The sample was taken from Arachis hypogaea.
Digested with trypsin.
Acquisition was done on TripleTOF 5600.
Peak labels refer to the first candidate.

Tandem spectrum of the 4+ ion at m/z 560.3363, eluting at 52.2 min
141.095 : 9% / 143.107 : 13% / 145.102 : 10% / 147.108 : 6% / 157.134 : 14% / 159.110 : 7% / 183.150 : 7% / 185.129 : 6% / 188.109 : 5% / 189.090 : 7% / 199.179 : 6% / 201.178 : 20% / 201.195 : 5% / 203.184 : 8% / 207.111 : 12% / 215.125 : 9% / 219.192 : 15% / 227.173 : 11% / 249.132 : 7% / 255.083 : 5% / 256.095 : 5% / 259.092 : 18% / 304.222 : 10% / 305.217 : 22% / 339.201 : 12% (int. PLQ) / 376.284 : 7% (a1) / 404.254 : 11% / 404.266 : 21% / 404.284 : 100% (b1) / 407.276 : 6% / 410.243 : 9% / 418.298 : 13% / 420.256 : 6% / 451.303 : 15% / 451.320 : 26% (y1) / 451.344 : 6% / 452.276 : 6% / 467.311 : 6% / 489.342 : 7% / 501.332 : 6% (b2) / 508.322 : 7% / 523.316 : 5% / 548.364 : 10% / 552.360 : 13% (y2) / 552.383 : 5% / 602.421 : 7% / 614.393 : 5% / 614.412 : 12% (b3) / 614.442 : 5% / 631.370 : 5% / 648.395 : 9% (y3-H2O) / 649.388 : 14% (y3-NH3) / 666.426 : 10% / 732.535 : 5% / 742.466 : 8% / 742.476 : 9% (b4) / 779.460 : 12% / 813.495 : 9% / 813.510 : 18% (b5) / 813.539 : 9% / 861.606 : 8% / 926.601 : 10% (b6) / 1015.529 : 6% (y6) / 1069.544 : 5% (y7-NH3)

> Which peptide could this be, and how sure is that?
[iTRAQ8plex]-VPLQAILLADSFNTK[iTRAQ8plex], 99%

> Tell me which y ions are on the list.
y1, y2 and y6.

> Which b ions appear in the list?
b1, b2, b3, b4, b5 and b6.

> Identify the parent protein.
Translation initiation factor eIF2B subunit epsilon (Ahy_A06g027457, A0A445CNQ1), residues 25 to 39; it is shared, with other genes numbering 1.